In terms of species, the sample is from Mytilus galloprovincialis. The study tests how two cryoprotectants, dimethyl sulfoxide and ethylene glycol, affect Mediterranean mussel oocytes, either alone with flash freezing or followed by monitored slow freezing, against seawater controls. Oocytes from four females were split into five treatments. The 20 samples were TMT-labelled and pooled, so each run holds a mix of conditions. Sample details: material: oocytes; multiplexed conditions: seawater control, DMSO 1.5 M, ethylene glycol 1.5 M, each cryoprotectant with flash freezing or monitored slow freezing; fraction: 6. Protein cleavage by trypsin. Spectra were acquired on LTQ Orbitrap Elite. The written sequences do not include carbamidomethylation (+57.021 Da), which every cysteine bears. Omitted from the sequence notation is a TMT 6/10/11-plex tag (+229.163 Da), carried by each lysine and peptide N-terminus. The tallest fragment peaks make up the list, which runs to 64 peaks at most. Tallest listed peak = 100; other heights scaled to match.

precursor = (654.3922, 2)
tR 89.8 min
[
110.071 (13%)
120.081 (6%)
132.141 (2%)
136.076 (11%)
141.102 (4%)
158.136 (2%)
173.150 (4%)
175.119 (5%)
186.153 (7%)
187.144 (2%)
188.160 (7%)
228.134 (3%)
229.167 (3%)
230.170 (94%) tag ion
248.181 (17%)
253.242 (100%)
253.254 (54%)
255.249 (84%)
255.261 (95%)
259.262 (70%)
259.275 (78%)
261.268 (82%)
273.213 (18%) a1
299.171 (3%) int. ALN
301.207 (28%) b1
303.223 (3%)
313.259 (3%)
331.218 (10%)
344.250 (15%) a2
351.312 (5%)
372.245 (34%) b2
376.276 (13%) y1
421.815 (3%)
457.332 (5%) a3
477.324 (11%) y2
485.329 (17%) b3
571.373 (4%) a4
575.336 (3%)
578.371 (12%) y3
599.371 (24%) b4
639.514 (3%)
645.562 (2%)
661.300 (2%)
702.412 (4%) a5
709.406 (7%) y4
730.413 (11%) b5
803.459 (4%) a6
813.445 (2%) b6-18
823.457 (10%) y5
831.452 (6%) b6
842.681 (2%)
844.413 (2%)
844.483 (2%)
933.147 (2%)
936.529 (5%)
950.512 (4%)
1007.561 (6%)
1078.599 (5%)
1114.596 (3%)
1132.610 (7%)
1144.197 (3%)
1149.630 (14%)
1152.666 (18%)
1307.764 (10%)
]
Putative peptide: AALNMTTK - near certain
PTMs: only the fixed ones
Calculated mass: 1306.7685 Da
Explained intensity: 29%
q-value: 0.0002
Neutral mass: 1306.770 Da
Stretches of unproven order: none